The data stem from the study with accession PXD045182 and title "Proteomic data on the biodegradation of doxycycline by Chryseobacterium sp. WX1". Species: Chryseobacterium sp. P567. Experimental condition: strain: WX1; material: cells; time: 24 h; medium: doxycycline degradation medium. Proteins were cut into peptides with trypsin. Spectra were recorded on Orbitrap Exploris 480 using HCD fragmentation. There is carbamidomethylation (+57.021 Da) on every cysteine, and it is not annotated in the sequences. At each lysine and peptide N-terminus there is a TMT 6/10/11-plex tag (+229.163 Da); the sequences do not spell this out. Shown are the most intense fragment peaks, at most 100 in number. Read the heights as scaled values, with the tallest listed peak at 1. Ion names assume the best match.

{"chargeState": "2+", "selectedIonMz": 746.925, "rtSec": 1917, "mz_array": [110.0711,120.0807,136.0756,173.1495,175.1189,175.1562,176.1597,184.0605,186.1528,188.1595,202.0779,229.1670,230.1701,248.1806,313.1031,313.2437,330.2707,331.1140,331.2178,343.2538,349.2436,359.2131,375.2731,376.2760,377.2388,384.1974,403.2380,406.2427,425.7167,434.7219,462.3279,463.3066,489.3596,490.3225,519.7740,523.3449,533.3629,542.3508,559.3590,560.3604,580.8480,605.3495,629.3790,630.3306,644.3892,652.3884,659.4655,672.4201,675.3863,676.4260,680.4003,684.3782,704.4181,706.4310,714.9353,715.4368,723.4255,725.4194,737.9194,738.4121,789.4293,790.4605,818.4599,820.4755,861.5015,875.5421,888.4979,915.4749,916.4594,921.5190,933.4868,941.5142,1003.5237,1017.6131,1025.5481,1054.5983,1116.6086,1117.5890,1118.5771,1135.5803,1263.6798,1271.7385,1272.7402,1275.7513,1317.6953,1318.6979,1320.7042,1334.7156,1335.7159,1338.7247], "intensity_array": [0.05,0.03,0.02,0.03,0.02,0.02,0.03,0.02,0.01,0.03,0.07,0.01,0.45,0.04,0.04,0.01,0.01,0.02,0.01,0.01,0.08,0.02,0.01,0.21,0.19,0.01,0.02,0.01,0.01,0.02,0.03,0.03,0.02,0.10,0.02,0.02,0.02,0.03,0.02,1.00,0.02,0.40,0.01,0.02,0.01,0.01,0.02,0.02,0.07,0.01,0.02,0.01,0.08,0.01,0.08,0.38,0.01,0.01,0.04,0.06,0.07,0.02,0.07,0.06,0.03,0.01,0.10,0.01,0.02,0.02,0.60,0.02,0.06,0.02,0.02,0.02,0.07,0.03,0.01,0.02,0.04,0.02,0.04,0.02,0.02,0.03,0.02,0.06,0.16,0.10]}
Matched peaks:
120.0807,immonium F
230.1701,cleaved tag
349.2436,a1
376.2760,y1
377.2388,b1
462.3279,a2
463.3066,y2
490.3225,b2
542.3508,y3-H2O
560.3604,y3
605.3495,b3
675.3863,y4
676.4260,a4
704.4181,b4
737.9194,parent-H2O++
738.4121,parent-NH3++
789.4293,y5
790.4605,a5
818.4599,b5
888.4979,y6
915.4749,b6-H2O
916.4594,b6-NH3
933.4868,b6
1003.5237,y7
1116.6086,y8
Proposed sequence: FLDVNDPSK, 99%
Mods: only the fixed ones; Formula: C62[13C]8H111N13[15N]2O20; Monoisotopic mass: 1491.8339 Da; Intensity explained: 65%; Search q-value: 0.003; Measured neutral mass: 1491.835 Da; Peptide ends: one end was not made by the enzyme